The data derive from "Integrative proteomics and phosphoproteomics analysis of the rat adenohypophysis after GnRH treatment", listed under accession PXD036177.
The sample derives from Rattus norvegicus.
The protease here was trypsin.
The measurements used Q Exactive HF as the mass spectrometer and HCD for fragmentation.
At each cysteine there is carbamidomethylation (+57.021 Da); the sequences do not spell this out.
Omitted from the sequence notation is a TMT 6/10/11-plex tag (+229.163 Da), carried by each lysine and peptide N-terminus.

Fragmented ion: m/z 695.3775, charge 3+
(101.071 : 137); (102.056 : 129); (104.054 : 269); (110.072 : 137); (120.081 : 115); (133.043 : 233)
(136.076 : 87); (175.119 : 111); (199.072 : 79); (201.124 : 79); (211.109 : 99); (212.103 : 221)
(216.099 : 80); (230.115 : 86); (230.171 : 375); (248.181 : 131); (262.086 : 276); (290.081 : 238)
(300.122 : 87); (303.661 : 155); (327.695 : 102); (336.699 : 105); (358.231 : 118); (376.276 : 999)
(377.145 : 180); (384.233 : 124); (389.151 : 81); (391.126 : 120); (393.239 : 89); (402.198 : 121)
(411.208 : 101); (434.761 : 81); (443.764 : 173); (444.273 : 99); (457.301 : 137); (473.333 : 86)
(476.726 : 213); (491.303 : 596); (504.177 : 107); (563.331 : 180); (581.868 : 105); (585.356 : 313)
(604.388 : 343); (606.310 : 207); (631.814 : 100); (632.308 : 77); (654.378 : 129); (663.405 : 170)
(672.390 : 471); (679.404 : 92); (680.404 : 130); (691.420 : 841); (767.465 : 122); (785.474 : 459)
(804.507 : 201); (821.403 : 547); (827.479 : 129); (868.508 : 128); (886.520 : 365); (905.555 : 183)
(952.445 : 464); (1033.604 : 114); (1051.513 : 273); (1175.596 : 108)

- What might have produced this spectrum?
  GM(ox)TASQMVQTLSLDK, probability 0.99

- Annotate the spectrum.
    101.071 imm Q
  104.054 imm M
  230.171 cleaved tag
  376.276 y1
  444.273 y6-H2O 2+
  491.303 y2
  604.388 y3
  606.310 b4
  691.420 y4
  804.507 y5
  821.403 b6
  905.555 y6
  952.445 b7
  1033.604 y7
  1051.513 b8